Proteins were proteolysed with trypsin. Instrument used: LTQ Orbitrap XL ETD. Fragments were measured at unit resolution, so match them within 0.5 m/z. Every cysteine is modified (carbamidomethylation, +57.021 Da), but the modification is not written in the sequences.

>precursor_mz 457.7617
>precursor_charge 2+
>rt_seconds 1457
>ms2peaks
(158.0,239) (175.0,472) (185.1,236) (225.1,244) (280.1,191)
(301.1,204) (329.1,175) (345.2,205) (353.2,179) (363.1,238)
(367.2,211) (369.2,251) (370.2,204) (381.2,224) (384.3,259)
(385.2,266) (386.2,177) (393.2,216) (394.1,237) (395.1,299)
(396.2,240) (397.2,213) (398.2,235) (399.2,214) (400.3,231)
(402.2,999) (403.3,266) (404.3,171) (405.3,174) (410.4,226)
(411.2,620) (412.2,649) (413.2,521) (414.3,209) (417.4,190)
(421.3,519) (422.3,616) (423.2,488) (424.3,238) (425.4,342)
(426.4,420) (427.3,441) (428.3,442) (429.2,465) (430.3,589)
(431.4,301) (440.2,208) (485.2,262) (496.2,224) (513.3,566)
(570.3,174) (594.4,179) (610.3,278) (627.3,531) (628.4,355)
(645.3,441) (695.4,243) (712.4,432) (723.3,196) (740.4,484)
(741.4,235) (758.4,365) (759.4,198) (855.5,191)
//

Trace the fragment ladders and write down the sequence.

Precursor: m/z 457.7617; charge: 2+; neutral mass: 913.509 Da.

y-ion ladder, read starting at the C-terminus, from H2O plus a proton (19.018):
y1 175.0: +156.0 = R
y3 345.2: +170.2 = perhaps A + V, or G + L/I (order unknown)
y4 402.2: +57.0 = G
y6 645.3: +243.1 = perhaps D + K/Q, or E + N, or G + W, or R + S (order unknown)
y7 758.4: +113.1 = L/I
Subtract the last y ion from the whole peptide (MH+): 156.1 = R

b ions: N-terminus first, starting mass one proton (1.007):
b ion 384.3: +383.3 = an unassigned stretch
b ion 513.3: +129.0 = E
b ion 570.3: +57.0 = G
b ion 627.3: +57.0 = G
b ion 740.4: +113.1 = L/I
(MH+ - H2O) less the final b ion: 156.1 = R

Given the precursor mass, the b ion at 384.3 and the y ion at 645.3 break bonds that are 114.1 apart: N

The peptide comes out as RLNEGGLR, calculated mass 913.509 Da. The steps do not tell L from I, so the letters chosen there are not shown by the ladders.

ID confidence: high, 99%
Peak identities:
158.0 → y1-NH3
175.0 → y1
345.2 → y3
367.2 → b3-NH3
384.3 → b3
385.2 → y4-NH3
402.2 → y4
403.3 → y4 isotope
496.2 → b4-NH3
513.3 → b4
570.3 → b5
610.3 → b6-NH3
627.3 → b6
645.3 → y6
723.3 → b7-NH3
740.4 → b7
758.4 → y7
759.4 → y7 isotope